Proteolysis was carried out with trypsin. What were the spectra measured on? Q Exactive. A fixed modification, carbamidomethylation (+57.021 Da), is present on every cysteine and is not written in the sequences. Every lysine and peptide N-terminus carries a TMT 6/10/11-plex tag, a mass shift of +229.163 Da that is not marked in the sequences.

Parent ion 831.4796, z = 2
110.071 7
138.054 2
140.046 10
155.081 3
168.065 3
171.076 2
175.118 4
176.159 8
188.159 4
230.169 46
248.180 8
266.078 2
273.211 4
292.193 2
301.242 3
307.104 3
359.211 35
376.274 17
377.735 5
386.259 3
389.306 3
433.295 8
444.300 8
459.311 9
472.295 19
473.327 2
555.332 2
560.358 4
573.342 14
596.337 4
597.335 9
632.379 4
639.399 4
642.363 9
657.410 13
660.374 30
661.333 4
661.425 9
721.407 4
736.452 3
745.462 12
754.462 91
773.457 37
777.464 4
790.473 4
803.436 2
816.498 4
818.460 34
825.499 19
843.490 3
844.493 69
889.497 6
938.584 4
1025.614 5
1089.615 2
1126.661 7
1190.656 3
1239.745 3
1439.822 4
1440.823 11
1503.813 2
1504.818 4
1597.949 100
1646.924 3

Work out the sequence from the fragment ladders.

From precursor m/z 831.4796 and charge 2+, the neutral mass comes to 1660.945 Da.

From a start of water plus a proton (19.018), the y ions read from the C-terminal end:
y1 376.274: +357.256 = K(+229.16)
y(n) 721.407: +345.133 = a gap that this step does not resolve
y(n) 818.460: +97.053 = P
y(n) 889.497: +71.037 = A
y(n) 1089.615: +200.118 = a gap, perhaps L/I + S, or T + V
y(n) 1190.656: +101.041 = T
End of the y ladder to MH+: 471.30 = a gap, perhaps E + L/I, after taking off the terminal +229.16

Start at 1.007 (a proton) and follow the b series from the N-terminus:
b1 359.211: +358.204 = E with the terminal +229.16
b2 472.295: +113.084 = L/I
b3 573.342: +101.047 = T
b4 660.374: +87.032 = S
b5 773.457: +113.083 = L/I
b6 844.493: +71.036 = A

Putting the steps together: ELTSLAP<gap 345.133>K. This is not a full sequence. L = Leu or Ile.

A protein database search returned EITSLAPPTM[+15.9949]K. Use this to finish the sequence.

The gap of 345.133 is PTM[+15.9949], calculated 345.136.
Whole peptide: calculated 1660.948 Da, measured 1660.945.

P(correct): 0.99
Peak labels:
376.274  y1
721.407  y4
818.460  y5
889.497  y6
1089.615  y8
1190.656  y9
359.211  b1
472.295  b2
573.342  b3
660.374  b4
773.457  b5
844.493  b6
459.311  y2-CH4SO
560.358  y3-CH4SO
657.410  y4-CH4SO
754.462  y5-CH4SO
825.499  y6-CH4SO
938.584  y7-CH4SO
1025.614  y8-CH4SO
1126.661  y9-CH4SO
1239.745  y10-CH4SO
555.332  b3-H2O
642.363  b4-H2O
444.300  a2
632.379  a4
745.462  a5
816.498  a6
230.169  cleaved tag